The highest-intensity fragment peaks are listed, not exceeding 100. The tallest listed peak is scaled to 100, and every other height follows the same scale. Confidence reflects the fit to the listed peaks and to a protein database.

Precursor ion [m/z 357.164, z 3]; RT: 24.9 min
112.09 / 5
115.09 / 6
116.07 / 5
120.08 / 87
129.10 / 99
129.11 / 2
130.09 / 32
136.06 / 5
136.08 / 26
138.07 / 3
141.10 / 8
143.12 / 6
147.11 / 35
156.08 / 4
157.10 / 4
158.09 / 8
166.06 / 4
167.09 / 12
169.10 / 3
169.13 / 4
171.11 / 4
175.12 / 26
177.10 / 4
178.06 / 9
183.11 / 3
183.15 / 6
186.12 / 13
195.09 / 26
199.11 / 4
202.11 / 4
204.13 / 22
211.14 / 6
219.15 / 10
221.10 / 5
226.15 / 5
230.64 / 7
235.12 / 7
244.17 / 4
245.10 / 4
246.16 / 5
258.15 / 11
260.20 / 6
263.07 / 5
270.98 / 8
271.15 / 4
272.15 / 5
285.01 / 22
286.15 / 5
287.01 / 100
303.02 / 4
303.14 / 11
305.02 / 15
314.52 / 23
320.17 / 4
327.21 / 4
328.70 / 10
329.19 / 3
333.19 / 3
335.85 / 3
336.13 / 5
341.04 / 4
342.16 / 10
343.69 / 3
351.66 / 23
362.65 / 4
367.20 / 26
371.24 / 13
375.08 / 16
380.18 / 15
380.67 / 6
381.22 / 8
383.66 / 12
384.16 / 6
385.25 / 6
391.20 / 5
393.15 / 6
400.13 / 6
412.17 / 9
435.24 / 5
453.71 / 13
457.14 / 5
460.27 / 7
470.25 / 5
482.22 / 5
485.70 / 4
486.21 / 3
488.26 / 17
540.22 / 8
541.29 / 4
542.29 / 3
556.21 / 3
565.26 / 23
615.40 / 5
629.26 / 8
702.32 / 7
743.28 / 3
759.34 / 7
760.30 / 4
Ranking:
1. VFGHM(ox)DYGK: 0.99
Modified residues: oxidation on M5 | Calculated monoisotopic mass: 1068.4699 Da | Intensity explained: 44% | Backbone bonds with an ion: 7 of 8 | Organism: Cupriavidus metallidurans | Observed mass: 1068.470 Da | Residues the ladder does not order: M5-D6
Annotated peaks: imm. F (120.08), y1-H2O (129.10), y1-NH3 (130.09), imm. Y (136.08), y1 (147.11), y2-H2O (186.12), y2 (204.13), a2 (219.15), int. FGH (342.16), y6-CH4SO++ (351.66), y3 (367.20), y7-CH4SO++ (380.18), y6++ (383.66), y7++ (412.17), y8-CH4SO++ (453.71), y8++ (485.70), y5-CH4SO (565.26), y5 (629.26), y6-CH4SO (702.32), y7-CH4SO (759.34)

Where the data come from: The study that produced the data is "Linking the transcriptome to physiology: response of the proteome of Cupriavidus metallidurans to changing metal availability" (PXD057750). The analysed material came from Cupriavidus metallidurans CH34. Sample conditions: medium: Tris-buffered mineral salt medium with sodium gluconate. Enzymatic digestion was performed using trypsin. Run on Orbitrap Exploris 480, fragmented with HCD.